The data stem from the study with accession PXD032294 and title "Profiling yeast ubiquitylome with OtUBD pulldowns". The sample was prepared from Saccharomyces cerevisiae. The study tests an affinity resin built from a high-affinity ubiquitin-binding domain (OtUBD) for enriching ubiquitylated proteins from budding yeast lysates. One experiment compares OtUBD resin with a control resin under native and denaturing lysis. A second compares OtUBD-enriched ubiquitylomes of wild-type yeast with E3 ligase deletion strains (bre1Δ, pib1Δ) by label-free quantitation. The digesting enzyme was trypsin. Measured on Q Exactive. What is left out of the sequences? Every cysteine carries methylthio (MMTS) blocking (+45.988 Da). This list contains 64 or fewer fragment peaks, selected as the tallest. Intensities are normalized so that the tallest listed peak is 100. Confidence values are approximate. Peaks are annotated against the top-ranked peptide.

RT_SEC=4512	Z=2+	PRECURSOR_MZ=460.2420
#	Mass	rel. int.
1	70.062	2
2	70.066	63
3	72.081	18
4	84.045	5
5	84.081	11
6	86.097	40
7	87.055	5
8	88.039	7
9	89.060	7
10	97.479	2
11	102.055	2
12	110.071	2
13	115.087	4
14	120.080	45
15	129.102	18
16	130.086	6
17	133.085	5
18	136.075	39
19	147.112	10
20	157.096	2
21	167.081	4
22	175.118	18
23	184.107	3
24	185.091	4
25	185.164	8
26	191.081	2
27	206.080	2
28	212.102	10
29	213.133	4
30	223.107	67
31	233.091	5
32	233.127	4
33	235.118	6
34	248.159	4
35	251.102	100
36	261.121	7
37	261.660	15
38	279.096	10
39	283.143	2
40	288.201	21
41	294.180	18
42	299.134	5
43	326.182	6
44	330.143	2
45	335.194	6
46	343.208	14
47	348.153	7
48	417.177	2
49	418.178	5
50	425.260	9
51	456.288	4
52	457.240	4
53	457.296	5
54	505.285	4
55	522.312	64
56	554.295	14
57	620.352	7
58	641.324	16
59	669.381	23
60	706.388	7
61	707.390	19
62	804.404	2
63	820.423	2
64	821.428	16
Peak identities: 175.118 -> y1 +R; 288.201 -> y2 +L; 425.260 -> y3 +H; 522.312 -> y4 +P; 261.660 -> y4^2+; 669.381 -> y5 +F; 335.194 -> y5^2+; 251.102 -> b2 +SY; 505.285 -> y4-NH3; 233.091 -> b2-H2O; 223.107 -> a2; 235.118 -> internal-PH; 70.066 -> Imm-P; 86.097 -> Imm-L/I; 110.071 -> Imm-H; 120.080 -> Imm-F; 136.075 -> Imm-Y
Best candidate: SYFPHLR
Probability correct: 99%
Other possibilities: none
Precursor mass error: -1.9 ppm | Bonds covered: 5 of 6 | Order taken from the database: S1-Y2